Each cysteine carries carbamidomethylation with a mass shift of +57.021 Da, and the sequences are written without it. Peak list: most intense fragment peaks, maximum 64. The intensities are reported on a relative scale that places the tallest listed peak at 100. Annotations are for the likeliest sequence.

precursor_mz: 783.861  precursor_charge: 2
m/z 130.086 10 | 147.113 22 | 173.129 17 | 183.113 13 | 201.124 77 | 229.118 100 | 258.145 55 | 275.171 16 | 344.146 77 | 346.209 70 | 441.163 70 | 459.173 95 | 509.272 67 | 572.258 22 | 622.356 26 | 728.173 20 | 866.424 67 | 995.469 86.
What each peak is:
- 147.11: y1
- 275.17: y2
- 346.21: y3
- 509.27: y4
- 622.36: y5
- 866.42: y7
- 995.47: y8
- 229.12: b2
- 344.15: b3
- 459.17: b4
- 572.26: b5
- 130.09: y1-17
- 258.15: y2-17
- 441.16: b4-18
- 201.12: a2
Proposed peptides:
1) [Formyl]-SIDDLEDELYAQK (85%)
Calculated mass: 1565.7097 Da; Bonds covered: 10 of 12; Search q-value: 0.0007; Source protein: Tropomyosin alpha-1 chain (Tpm1, P58771); Position in protein: 252-264; Species: Mus musculus; Order not shown by the fragments: S1-I2, D7-E8

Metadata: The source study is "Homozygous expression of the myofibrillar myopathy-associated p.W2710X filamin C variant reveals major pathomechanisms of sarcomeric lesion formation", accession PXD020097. Organism(s): Mus musculus. The sample: material: soleus muscle fiber sarcoplasm, laser-microdissected; extract: tryptic digest. Peptides were generated by digestion with trypsin. Acquired on Q Exactive.